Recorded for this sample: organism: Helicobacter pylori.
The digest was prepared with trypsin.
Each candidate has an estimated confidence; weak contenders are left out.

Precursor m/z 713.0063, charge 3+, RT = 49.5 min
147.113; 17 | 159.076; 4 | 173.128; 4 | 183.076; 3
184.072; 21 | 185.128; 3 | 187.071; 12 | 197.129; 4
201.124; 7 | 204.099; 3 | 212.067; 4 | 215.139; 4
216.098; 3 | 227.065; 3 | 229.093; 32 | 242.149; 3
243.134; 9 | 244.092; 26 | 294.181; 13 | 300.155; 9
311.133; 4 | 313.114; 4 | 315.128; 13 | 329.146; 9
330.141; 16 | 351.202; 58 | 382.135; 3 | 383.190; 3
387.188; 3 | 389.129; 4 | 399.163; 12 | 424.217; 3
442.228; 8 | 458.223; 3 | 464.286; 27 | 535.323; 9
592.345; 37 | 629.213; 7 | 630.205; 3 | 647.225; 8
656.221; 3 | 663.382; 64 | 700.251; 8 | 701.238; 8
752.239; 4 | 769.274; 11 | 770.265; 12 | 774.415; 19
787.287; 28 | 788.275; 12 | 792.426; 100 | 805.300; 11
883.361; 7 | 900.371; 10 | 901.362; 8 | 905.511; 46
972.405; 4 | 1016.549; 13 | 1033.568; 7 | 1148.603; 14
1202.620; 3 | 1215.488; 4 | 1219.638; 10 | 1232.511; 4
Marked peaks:
ion	m/z
y(1)	147.113
int AS	159.076
int SL-CO	173.128
int LA	185.128
int DA	187.071
int SL	201.124
b(2)-NH3	212.067
int IE-CO	215.139
int NT	216.098
b(2)	229.093
int QI	242.149
int IE	243.134
int DQ	244.092
y(2)	294.181
int LAD	300.155
b(3)-NH3	313.114
int ADQ	315.128
int EAGA	329.146
b(3)	330.141
y(3)	351.202
int DASL	387.188
int SDDA	389.129
b(4)-H2O	399.163
int QIEA	442.228
y(4)	464.286
y(5)	535.323
y(6)	592.345
b(6)-H2O	629.213
b(6)-NH3	630.205
b(6)	647.225
y(7)	663.382
b(7)-H2O	700.251
b(7)-NH3	701.238
y(8)-H2O	774.415
b(8)-H2O	787.287
b(8)-NH3	788.275
y(8)	792.426
b(8)	805.300
b(9)-H2O	900.371
b(9)-NH3	901.362
y(9)	905.511
y(10)-NH3	1016.549
y(10)	1033.568
y(11)	1148.603
y(12)	1219.638
b(12)	1232.511
Assignment: (cam)-GNTSDDASLADQIEAGAIGFK
Assignment confidence: 45%
Runners-up: other - 55%